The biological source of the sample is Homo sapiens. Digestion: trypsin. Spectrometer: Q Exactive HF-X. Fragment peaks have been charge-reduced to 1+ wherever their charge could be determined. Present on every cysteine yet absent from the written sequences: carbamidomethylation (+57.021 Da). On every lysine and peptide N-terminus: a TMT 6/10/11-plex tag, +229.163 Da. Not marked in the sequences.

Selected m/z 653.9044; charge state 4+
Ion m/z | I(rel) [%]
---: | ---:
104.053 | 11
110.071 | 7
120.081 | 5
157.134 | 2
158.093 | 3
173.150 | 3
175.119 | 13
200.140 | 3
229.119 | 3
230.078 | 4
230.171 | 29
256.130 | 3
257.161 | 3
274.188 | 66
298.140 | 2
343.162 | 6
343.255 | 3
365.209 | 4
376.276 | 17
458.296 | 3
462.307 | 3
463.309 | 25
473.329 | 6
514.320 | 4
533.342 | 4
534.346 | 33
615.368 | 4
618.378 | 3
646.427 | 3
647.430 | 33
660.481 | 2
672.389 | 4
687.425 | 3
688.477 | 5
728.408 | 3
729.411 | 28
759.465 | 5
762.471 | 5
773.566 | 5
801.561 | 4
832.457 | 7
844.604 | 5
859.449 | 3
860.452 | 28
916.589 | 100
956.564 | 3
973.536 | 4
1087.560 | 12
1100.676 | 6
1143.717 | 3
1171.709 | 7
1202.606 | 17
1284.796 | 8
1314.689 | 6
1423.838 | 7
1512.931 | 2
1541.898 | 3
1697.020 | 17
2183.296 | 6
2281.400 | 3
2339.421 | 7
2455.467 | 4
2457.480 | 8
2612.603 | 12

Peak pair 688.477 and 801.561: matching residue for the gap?
The gap comes to 113.084. The residue that fits is leucine or isoleucine (L/I), residue mass 113.084.

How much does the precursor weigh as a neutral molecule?
2611.588 Da. Working: subtract the proton mass 1.00728 from the m/z, then multiply by 4.

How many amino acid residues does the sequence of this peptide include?
17 amino acid residues.

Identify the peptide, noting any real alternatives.
1. TKIDPSALVQKLELDVR - firm, 99%

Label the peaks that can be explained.
158.093 y1-NH3; 175.119 y1; 230.171 tag ion; 256.130 int. PSA; 257.161 y2-NH3; 274.188 y2; 660.481 a2; 688.477 b2; 773.566 a3; 801.561 b3; 916.589 b4; 1100.676 b6; 1143.717 a7; 1171.709 b7; 1284.796 b8; 1512.931 y11; 1697.020 y13; 2339.421 b15; 2612.603 precursor

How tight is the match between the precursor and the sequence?
Calc. m/z 653.9043, error +0.1 ppm.

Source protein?
Ribosome biogenesis protein SLX9 homolog (SLX9, Q9NSI2), residues 56 to 72.

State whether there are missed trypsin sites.
missed=2; after K2 and K11.

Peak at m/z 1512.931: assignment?
m/z 1512.931 represents y11, namely the last 11 residues (ALVQKLELDVR), charge 1+.